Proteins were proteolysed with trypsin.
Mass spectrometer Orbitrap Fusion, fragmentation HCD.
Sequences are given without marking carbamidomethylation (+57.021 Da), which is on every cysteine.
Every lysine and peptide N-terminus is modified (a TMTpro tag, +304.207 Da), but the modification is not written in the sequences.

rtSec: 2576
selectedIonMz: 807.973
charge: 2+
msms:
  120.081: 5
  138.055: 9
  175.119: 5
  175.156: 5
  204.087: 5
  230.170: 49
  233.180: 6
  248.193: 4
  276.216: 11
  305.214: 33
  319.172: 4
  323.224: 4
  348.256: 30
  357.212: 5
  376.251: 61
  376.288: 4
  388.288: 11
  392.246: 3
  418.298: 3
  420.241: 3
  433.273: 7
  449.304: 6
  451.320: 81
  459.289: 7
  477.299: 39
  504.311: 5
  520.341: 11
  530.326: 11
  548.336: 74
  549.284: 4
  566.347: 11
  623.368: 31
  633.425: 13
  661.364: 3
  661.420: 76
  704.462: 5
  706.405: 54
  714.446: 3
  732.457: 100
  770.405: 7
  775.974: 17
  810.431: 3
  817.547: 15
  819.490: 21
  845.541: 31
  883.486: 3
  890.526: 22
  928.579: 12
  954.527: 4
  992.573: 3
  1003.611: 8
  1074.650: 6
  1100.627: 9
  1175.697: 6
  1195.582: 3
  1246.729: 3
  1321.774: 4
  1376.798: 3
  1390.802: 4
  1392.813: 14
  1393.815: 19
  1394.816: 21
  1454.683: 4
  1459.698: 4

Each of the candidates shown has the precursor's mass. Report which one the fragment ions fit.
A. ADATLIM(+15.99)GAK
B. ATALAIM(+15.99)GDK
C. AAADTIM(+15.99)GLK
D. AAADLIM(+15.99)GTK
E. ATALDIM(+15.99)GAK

Result: B, ATALAIM(+15.99)GDK.

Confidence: 99%
Assigned peaks:
| m/z | ion |
|---|---|
| 305.214 | cleaved tag |
| 348.256 | a1 |
| 357.212 | internal-TALA |
| 376.251 | b1 |
| 449.304 | a2 |
| 451.320 | y1 |
| 459.289 | b2-H2O |
| 477.299 | b2 |
| 520.341 | a3 |
| 530.326 | b3-H2O |
| 548.336 | b3 |
| 566.347 | y2 |
| 623.368 | y3 |
| 633.425 | a4 |
| 661.420 | b4 |
| 704.462 | a5 |
| 706.405 | y4-CH4SO |
| 714.446 | b5-H2O |
| 732.457 | b5 |
| 770.405 | y4 |
| 775.974 | parent-CH4SO^2+ |
| 817.547 | a6 |
| 819.490 | y5-CH4SO |
| 845.541 | b6 |
| 883.486 | y5 |
| 890.526 | y6-CH4SO |
| 928.579 | b7-CH4SO |
| 954.527 | y6 |
| 992.573 | b7 |
| 1003.611 | y7-CH4SO |
| 1074.650 | y8-CH4SO |
| 1100.627 | b9-CH4SO |
| 1175.697 | y9-CH4SO |